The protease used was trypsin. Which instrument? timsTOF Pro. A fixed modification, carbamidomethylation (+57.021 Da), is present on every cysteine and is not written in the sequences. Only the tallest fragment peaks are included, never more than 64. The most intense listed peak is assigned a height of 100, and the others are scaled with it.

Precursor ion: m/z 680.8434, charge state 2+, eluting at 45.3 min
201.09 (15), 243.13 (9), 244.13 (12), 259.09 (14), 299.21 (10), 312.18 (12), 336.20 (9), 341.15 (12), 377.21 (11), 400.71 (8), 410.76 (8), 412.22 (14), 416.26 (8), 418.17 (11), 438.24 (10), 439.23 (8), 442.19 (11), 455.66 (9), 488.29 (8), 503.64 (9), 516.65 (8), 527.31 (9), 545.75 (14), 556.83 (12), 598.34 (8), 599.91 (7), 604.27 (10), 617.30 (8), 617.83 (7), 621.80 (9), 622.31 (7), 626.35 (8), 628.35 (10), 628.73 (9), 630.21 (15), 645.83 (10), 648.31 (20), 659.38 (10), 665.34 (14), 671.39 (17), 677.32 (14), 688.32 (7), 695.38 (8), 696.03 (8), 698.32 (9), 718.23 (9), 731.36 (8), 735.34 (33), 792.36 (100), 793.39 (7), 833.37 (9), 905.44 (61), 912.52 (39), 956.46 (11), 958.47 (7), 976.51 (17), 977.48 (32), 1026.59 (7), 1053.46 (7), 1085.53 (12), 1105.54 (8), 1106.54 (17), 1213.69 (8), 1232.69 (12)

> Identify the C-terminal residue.
K = lysine.

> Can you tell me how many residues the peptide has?
The peptide is 13 residues long.

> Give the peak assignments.
244.13 is y2-NH3; 418.17 is int(LGSC); 438.24 is b5-H2O; 488.29 is y4; 626.35 is b7; 648.31 is y5; 695.38 is b8-H2O; 735.34 is y6; 792.36 is y7; 905.44 is y8; 958.47 is y9-H2O; 1105.54 is y10

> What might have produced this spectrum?
1) AALEALGSCLNNK 0.99

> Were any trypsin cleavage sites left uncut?
None.

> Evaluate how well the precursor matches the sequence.
Using the theoretical m/z of 680.8481, one obtains an error of -6.9 ppm.

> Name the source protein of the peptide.
Serine hydroxymethyltransferase, mitochondrial (SHMT2, Q3SZ20), residues 83 to 95.

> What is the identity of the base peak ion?
The m/z 792.36 peak is y7, meaning the last 7 residues (GSCLNNK), charge 1+.